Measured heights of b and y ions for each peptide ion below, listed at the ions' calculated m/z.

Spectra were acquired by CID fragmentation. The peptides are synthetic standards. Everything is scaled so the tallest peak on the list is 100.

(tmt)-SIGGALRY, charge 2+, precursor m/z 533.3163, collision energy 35
182.081 : 5% y1
290.166 : 1% y5(2+)
317.202 : 28% b1
318.677 : 4% y6(2+)
338.182 : 3% y2
430.286 : 21% b2
442.779 : 85% b7(2+)
451.266 : 3% y3
487.308 : 12% b3
522.303 : 3% y4
544.329 : 19% b4
579.325 : 6% y5
615.366 : 100% b5
636.346 : 35% y6
728.450 : 61% b6
749.430 : 28% y7

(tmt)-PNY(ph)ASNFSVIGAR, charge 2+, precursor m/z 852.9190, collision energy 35
246.156 : 3% y2
301.685 : 39% y6(2+)
303.178 : 41% y3
327.223 : 1% b1
375.219 : 7% y7(2+)
416.262 : 66% y4
432.240 : 9% y8(2+)
441.266 : 30% b2
475.756 : 14% y9(2+)
511.275 : 3% y10(2+)
515.330 : 35% y5
602.362 : 90% y6
632.790 : 7% y11(2+)
684.296 : 46% b3
689.811 : 63% y12(2+)
749.430 : 71% y7
755.333 : 59% b4
842.365 : 14% b5
863.473 : 31% y8
950.505 : 47% y9
956.408 : 97% b6
1021.543 : 50% y10
1103.476 : 81% b7
1190.508 : 5% b8
1264.572 : 24% y11
1289.577 : 30% b9
1378.615 : 100% y12
1402.661 : 55% b10
1459.682 : 31% b11
1530.719 : 60% b12

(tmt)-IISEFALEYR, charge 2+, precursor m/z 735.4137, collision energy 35
338.182 : 76% y2
343.254 : 32% b1
399.711 : 1% y6(2+)
456.338 : 24% b2
464.232 : 46% y7(2+)
467.225 : 5% y3
543.370 : 14% b3
564.290 : 2% y9(2+)
580.309 : 3% y4
651.346 : 7% y5
672.413 : 75% b4
798.414 : 50% y6
819.481 : 19% b5
890.518 : 40% b6
927.457 : 33% y7
1003.603 : 28% b7
1014.489 : 41% y8
1127.573 : 57% y9
1132.645 : 100% b8
1295.708 : 15% b9

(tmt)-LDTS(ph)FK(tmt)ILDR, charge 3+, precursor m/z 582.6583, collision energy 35
175.119 : 19% y1
290.146 : 6% y2
343.254 : 8% b1
403.230 : 22% y3
437.290 : 14% y5(2+)
458.281 : 100% b2
510.824 : 84% y6(2+)
516.314 : 20% y4
559.329 : 7% b3
615.830 : 19% b6(2+)
644.847 : 53% y8(2+)
672.372 : 34% b7(2+)
702.360 : 2% y9(2+)
726.327 : 2% b4
728.914 : 22% b8(2+)
786.428 : 87% b9(2+)
873.396 : 2% b5

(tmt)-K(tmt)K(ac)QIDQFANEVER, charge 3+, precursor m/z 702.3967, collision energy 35
294.218 : 2% b1(2+)
304.162 : 1% y2
379.270 : 8% b2(2+)
403.230 : 9% y3
443.300 : 38% b3(2+)
499.842 : 9% b4(2+)
532.273 : 2% y4
557.355 : 100% b5(2+)
587.428 : 4% b1
621.385 : 24% b6(2+)
646.315 : 7% y5
717.353 : 14% y6
730.437 : 12% b8(2+)
757.534 : 3% b2
787.459 : 16% b9(2+)
851.980 : 29% b10(2+)
864.421 : 13% y7
885.592 : 4% b3
901.514 : 8% b11(2+)
966.036 : 22% b12(2+)
992.480 : 42% y8
998.676 : 2% b4
1107.506 : 14% y9
1113.703 : 5% b5
1220.591 : 6% y10
1348.649 : 2% y11
1518.755 : 2% y12

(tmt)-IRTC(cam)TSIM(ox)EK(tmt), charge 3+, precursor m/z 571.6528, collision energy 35
376.276 : 50% y1
505.318 : 50% y2
531.302 : 100% b7(2+)
557.278 : 50% y7(2+)

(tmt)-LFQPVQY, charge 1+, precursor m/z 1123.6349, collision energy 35
343.254 : 8% b1
490.323 : 23% b2
506.261 : 8% y4
618.381 : 100% b3
634.320 : 2% y5
715.434 : 8% b4
781.388 : 1% y6
814.502 : 40% b5
942.561 : 67% b6